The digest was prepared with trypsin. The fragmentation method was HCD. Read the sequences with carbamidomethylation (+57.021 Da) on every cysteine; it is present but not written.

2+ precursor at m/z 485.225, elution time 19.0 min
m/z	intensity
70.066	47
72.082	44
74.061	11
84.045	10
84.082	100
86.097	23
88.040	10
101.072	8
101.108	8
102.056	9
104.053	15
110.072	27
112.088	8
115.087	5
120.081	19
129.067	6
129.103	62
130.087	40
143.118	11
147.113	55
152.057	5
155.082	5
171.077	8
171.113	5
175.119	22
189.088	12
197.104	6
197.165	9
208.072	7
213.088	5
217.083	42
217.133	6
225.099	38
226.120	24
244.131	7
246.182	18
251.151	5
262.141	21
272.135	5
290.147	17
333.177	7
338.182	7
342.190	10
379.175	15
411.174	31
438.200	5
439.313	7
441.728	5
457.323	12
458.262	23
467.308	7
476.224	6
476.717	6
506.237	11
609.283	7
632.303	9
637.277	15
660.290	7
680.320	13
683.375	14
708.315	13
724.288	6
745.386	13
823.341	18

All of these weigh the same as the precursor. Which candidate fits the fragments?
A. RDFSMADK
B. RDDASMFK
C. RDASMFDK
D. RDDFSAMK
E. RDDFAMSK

Final answer: A, RDFSMADK. b and y ions with a match: 8 for A, 3 for B, 5 for C, 3 for D and 3 for E.

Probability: 99%
Marked peaks: 84.082 -> imm. K-17, 88.040 -> imm. D, 101.108 -> imm. K, 104.053 -> imm. M, 112.088 -> imm. R-17, 120.081 -> imm. F, 129.103 -> y1-18, 130.087 -> y1-17, 147.113 -> y1, 244.131 -> y2-18, 262.141 -> y2, 272.135 -> b2, 333.177 -> y3, 476.224 -> prec-18(2+), 476.717 -> prec-17(2+), 506.237 -> b4, 609.283 -> a5, 637.277 -> b5, 680.320 -> a6, 708.315 -> b6, 823.341 -> b7